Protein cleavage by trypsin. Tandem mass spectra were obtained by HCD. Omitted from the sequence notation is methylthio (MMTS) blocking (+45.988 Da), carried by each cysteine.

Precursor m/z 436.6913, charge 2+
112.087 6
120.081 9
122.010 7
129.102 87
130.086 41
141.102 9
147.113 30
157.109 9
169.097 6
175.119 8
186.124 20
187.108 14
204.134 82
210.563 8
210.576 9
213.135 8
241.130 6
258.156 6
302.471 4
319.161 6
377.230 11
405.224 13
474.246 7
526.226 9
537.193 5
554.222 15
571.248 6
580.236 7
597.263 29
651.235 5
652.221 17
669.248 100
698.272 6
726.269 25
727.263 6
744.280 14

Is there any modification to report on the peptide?
Nope.

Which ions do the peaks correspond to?
147.113	y1+ +K
204.134	y2+ +G
319.161	y3+ +D
258.156	b2+ +RT
405.224	b3+ +F
554.222	b4+ +C
669.248	b5+ +D
726.269	b6+ +G
129.102	y1-H2O+
130.086	y1-NH3+
186.124	y2-H2O+
187.108	y2-NH3+
241.130	b2-NH3+
537.193	b4-NH3+
651.235	b5-H2O+
652.221	b5-NH3+
377.230	a3+
526.226	a4+
698.272	a6+
112.087	R-NH3 immonium
120.081	F immonium

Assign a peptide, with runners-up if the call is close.
- RTFCDGK: 0.99

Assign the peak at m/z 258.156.
The peak at m/z 258.156 is b2+: the first 2 residues (RT), charge 1+.

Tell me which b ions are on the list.
b2, b3, b4, b5 and b6.

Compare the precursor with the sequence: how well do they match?
Calculation gives m/z 436.6913, hence an error of 0.0 ppm.